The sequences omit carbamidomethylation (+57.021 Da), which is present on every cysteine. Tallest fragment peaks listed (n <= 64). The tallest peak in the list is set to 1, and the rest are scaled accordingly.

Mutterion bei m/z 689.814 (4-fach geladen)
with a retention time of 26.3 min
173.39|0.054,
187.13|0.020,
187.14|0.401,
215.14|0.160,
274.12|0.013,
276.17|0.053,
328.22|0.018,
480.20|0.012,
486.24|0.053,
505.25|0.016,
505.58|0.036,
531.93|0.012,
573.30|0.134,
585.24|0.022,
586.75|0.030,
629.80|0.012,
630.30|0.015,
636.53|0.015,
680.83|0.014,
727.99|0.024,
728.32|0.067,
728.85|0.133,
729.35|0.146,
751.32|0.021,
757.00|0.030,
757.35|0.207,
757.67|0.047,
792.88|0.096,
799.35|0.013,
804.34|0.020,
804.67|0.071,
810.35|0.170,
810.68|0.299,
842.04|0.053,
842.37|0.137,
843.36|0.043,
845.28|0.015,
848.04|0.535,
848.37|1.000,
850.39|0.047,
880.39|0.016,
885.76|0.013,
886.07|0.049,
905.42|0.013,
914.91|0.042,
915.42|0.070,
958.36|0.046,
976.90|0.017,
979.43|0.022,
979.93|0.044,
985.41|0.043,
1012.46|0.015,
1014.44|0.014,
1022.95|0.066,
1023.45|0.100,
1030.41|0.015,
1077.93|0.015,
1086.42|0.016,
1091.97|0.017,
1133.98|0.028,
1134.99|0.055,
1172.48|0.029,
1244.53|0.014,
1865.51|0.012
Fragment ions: y2 = 276.17; y5 = 573.30; y10^2 = 629.80; y12^2 = 728.85; y12^3 = 486.24; y13^2 = 757.35; y13^3 = 505.25; y14^2 = 792.88; y15^2 = 850.39; y16^2 = 914.91; y17^2 = 979.43; y18^2 = 1022.95; y19^3 = 727.99; y20^2 = 1134.99; y20^3 = 757.00; y21^3 = 810.35; y22^3 = 848.04; b2 = 215.14; b3 = 328.22; b10 = 1172.48; b10^2 = 586.75; y18-NH3^2 = 1014.44; a2 = 187.14; internal-IC = 274.12; y10^2 M+1 = 630.30; y12^2 M+1 = 729.35; y21^3 M+1 = 810.68; y22^3 M+1 = 848.37; y16^2 M+1 = 915.42; y18^2 M+1 = 1023.45
Peptide candidates:
* TLICSHSEEDAGPTNNWRDPAETR (confident, 99%)
Modified residues: only the fixed ones; Formula: C113H174N36O43S; Protein: Phosphoenolpyruvate carboxykinase [GTP] (pckG, A0A0D8FW99); Location: 75-98

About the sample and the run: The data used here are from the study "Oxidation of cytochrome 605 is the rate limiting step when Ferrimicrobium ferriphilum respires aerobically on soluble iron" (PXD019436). Sample origin: Ferrimicrobium acidiphilum DSM 19497. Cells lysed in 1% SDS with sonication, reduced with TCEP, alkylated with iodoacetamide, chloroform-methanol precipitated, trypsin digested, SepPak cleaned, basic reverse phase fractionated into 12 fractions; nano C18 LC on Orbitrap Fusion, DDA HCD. Sample conditions: run type: fraction series; strain: DSM 19497; material: cells; fraction: basic reverse phase fraction 05. Peptides were produced with trypsin as the protease. Spectra were acquired by HCD fragmentation; the instrument was Orbitrap Fusion.